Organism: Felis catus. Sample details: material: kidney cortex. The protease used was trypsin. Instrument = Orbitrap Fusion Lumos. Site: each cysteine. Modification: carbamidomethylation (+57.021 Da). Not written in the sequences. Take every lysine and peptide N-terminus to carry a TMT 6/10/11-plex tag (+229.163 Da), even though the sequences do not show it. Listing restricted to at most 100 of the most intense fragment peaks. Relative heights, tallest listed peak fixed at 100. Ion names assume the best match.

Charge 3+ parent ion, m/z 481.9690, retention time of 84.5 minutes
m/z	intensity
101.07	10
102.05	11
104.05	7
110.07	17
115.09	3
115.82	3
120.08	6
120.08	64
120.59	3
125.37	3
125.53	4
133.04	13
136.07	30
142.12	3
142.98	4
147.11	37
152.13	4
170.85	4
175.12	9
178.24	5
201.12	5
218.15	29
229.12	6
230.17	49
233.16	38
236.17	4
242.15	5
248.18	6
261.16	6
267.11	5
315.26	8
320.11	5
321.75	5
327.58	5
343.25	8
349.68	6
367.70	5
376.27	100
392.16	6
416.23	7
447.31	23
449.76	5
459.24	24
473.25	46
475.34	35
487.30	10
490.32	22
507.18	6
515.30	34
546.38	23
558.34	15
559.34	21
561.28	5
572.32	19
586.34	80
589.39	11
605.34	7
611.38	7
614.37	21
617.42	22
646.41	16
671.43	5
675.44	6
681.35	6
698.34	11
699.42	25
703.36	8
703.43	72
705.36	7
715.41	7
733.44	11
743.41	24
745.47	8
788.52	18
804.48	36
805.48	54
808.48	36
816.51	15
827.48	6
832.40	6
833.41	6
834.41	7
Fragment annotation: 376.27 = y1+ +K, 475.34 = y2+ +V, 546.38 = y3+ +A, 617.42 = y4+ +A, 745.47 = y5+ +Q, 473.25 = b2+ +DQ, 586.34 = b3+ +L, 699.42 = b4+ +I, 827.48 = b5+ +Q, 558.34 = a3+, 671.43 = a4+, 242.15 = AAV internal, 101.07 = immonium Q, 230.17 = intact tag
Candidate sequences:
#1 DQLIQAAVK (near certain, 99%)
Mods: only the fixed ones
Explained intensity: 31%
Bond coverage: 7 of 8
Measured neutral mass: 1442.885 Da